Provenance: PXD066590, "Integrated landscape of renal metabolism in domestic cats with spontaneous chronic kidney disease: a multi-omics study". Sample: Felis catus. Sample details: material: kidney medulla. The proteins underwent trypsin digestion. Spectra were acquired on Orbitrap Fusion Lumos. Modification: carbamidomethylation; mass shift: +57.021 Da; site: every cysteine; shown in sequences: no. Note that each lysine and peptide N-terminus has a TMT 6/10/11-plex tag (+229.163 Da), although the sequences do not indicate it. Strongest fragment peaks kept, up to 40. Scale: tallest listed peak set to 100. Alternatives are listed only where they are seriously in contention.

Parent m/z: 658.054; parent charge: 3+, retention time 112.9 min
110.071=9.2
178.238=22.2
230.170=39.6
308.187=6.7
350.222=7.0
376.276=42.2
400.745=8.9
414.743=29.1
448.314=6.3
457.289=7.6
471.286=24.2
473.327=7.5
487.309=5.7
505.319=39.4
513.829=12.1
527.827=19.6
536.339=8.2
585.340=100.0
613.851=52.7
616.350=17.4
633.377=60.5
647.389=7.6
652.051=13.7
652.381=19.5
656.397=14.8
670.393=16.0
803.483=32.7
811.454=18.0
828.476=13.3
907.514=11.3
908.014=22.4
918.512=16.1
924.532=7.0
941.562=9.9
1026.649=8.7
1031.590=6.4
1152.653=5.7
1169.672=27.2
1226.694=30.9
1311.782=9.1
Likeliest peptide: IRAEELLDGIQEK (0.99)
Monoisotopic mass: 1971.1406 Da | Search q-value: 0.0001 | Protein's organism: Felis catus | Neutral mass: 1971.140 Da | Order taken from the database: I1-E4
Labelled peaks:
- 376.276: y1 +K
- 505.319: y2 +E
- 633.377: y3 +Q
- 803.483: y5 +GI
- 918.512: y6 +D
- 1031.590: y7 +L
- 350.222: b4^2
- 828.476: b5 +E
- 414.743: b5^2
- 941.562: b6 +L
- 471.286: b6^2
- 527.827: b7^2 +L
- 1169.672: b8 +D
- 585.340: b8^2
- 1226.694: b9 +G
- 613.851: b9^2
- 670.393: b10^2 +I
- 487.309: y2-H2O
- 616.350: y3-NH3
- 308.187: y3-H2O^2
- 811.454: b5-NH3
- 924.532: b6-NH3
- 1152.653: b8-NH3
- 652.051: parent-H2O^3
- 652.381: parent-NH3^3
- 230.170: whole tag